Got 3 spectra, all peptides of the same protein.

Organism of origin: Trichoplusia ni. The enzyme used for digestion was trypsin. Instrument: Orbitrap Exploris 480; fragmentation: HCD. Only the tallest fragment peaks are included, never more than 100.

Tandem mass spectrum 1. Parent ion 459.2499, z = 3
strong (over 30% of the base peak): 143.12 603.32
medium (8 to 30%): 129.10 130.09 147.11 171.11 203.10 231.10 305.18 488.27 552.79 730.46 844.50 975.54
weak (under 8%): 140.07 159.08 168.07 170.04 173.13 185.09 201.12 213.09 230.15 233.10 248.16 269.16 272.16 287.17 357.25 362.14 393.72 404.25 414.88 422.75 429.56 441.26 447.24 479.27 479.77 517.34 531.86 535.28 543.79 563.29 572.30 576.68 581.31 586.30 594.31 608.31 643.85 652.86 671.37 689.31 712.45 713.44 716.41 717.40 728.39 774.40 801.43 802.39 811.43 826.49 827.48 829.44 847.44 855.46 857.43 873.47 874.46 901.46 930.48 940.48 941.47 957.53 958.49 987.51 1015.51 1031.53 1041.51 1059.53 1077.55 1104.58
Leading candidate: AVTEMNGRIVGTK (prob. 99%)
Fragment ions: 129.10 (y(1)-H2O); 130.09 (y(1)-NH3); 143.12 (a(2)); 147.11 (y(1)); 159.08 (internal-GT); 171.11 (b(2)); 173.13 (internal-VT-CO); 201.12 (internal-VT); 203.10 (internal-TE-CO); 213.09 (internal-TE-H2O); 230.15 (y(2)-H2O); 231.10 (internal-TE); 248.16 (y(2)); 272.16 (b(3)); 287.17 (y(3)-H2O); 305.18 (y(3)); 362.14 (internal-TEM); 404.25 (y(4)); 422.75 (y(8)^2); 441.26 (internal-NGRI); 479.27 (y(9)-H2O^2); 479.77 (y(9)-H2O^2 iso1); 488.27 (y(9)^2); 517.34 (y(5)); 543.79 (y(10)-H2O^2); 552.79 (y(10)^2); 594.31 (y(11)-H2O^2); 603.32 (y(11)^2); 643.85 (y(12)-H2O^2); 652.86 (y(12)^2); 712.45 (y(7)-H2O); 730.46 (y(7)); 826.49 (y(8)-H2O); 827.48 (y(8)-NH3); 844.50 (y(8)); 957.53 (y(9)-H2O); 975.54 (y(9)); 1104.58 (y(10))

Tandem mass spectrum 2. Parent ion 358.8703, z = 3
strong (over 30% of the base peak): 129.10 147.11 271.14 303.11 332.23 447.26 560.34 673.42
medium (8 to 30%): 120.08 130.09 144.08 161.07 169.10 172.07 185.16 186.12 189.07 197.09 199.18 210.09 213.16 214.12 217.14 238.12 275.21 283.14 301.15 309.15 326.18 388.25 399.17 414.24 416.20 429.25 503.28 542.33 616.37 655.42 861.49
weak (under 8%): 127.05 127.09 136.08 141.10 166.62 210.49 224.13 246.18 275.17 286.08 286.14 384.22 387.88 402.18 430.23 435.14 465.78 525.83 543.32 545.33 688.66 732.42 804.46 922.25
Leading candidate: VNGMLLN[Deamidated]GKK (prob. 99%)
Fragment ions: 129.10 (y(1)-H2O); 130.09 (y(1)-NH3); 144.08 (internal-NG-CO); 147.11 (y(1)); 161.07 (internal-GM-CO); 166.62 (y(3)^2); 172.07 (internal-NG); 186.12 (a(2)); 189.07 (internal-GM); 197.09 (b(2)-NH3); 214.12 (b(2)); 224.13 (y(4)^2); 271.14 (b(3)); 275.21 (y(2)); 286.14 (internal-LN[Deamidated]G); 301.15 (internal-N[Deamidated]GK); 303.11 (internal-NGM); 332.23 (y(3)); 402.18 (b(4)); 414.24 (internal-LN[Deamidated]GK); 416.20 (internal-NGML); 429.25 (y(4)-H2O); 430.23 (y(4)-NH3); 447.26 (y(4)); 560.34 (y(5)); 673.42 (y(6)); 804.46 (y(7)); 861.49 (y(8))

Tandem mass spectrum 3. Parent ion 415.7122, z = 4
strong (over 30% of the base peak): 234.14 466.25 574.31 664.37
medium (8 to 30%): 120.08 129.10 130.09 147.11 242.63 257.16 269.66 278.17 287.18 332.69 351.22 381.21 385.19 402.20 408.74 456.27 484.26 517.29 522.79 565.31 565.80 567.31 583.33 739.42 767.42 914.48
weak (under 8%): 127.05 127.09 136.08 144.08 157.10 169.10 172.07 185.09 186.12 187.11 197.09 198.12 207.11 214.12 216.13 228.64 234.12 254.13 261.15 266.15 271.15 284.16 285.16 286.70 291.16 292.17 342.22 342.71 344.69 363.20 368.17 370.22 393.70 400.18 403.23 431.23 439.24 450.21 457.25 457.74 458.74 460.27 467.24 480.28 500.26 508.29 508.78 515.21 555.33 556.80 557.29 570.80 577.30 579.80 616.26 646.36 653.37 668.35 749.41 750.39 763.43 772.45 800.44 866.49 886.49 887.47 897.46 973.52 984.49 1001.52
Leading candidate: [Carbamidomethyl]-NLDDTIDDERLRK (prob. 90%)
Fragment ions: 129.10 (y(1)-H2O); 130.09 (y(1)-NH3); 144.08 (a(1)); 147.11 (y(1)); 172.07 (b(1)); 257.16 (a(2)); 285.16 (b(2)); 286.70 (y(4)^2); 342.22 (y(5)-H2O^2); 342.71 (y(5)-NH3^2); 351.22 (y(5)^2); 400.18 (b(3)); 408.74 (y(6)^2); 457.25 (y(7)-H2O^2); 457.74 (y(7)-NH3^2); 466.25 (y(7)^2); 515.21 (b(4)); 522.79 (y(8)^2); 555.33 (internal-ERLR); 616.26 (b(5))

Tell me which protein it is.
Polyadenylate-binding protein (LOC113496349, A0A7E5VT50).

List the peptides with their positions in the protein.
VNGMLLNGKK (159-168), NLDDTIDDERLRK (302-314), AVTEMNGRIVGTK (351-363).

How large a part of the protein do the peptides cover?
Coverage = 36/611 residues = 6%.